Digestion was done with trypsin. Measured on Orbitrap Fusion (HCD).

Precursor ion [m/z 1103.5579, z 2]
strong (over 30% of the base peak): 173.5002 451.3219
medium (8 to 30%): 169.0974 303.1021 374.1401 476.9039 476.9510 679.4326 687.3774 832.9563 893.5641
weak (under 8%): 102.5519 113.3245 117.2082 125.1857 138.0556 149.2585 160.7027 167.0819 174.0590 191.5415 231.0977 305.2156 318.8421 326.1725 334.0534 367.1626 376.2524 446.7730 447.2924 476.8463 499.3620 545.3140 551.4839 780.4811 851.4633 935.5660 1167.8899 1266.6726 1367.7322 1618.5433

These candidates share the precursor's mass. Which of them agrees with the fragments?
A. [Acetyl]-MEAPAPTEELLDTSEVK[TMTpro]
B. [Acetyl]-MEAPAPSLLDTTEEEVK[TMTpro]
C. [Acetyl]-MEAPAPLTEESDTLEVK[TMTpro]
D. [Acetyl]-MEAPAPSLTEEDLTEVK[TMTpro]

The answer is D, [Acetyl]-MEAPAPSLTEEDLTEVK[TMTpro].

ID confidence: confident
Interpreted peaks: {"174.0590": "b1", "303.1021": "b2", "305.2156": "intact tag", "374.1401": "b3", "451.3219": "y1", "679.4326": "y3", "780.4811": "y4", "832.9563": "y12++", "893.5641": "y5", "1266.6726": "y8", "1367.7322": "y9"}